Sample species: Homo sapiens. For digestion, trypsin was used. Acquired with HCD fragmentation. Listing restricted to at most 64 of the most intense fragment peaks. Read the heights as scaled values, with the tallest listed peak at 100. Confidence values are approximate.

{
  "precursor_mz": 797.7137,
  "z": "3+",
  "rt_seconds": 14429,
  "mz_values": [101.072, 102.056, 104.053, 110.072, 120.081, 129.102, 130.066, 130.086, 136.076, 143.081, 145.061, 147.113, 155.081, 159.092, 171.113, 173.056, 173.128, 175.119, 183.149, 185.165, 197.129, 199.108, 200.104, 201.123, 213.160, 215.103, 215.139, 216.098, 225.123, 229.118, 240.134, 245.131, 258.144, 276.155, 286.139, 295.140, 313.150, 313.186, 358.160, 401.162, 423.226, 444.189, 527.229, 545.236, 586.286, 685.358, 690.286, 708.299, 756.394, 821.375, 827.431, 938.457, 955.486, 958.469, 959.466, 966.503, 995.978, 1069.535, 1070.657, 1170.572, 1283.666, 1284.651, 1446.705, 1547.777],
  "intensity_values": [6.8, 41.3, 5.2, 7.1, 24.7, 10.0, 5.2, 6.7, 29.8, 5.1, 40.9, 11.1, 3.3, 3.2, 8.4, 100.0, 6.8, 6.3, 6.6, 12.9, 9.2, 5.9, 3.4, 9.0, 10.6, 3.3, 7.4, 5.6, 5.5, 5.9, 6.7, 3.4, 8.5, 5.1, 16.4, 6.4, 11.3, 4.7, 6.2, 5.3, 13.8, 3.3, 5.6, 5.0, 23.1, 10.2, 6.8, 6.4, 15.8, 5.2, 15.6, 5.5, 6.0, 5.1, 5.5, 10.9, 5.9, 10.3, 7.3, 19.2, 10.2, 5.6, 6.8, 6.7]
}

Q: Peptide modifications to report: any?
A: Yep: carbamylation on the N-terminus.

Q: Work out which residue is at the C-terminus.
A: Lysine, K.

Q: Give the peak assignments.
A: y(1) (147.113); y(2) (276.155); y(3) (423.226); y(4) (586.286); y(5) (685.358); y(6) (756.394); y(7) (827.431); y(8) (955.486); y(9) (1069.535); y(10) (1170.572); y(11) (1283.666); y(12) (1446.705); y(13) (1547.777); y(17)++ (995.978); b(1) (173.056); b(2) (286.139); b(3) (401.162); y(1)-H2O (129.102); y(1)-NH3 (130.086); y(2)-NH3++ (130.066); y(8)-NH3 (938.457); a(1) (145.061); a(2) (258.144); int. AA (143.081); int. AV (171.113); int. IT-H2O (197.129); int. PT (199.108); int. QA (200.104); int. LD-CO (201.123); int. IT (215.139); int. TN (216.098); int. LD (229.118); int. PTN-H2O (295.140); int. PTN (313.150); int. PTNM (444.189); int. PTNMT (545.236); int. PTNMTY (708.299); Imm-Q (101.072); Imm-E (102.056); Imm-M (104.053); Imm-F (120.081); Imm-Y (136.076)

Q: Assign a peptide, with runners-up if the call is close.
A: [Carbamyl]-ELDPTNMTYITNQAAVYFEK (0.99)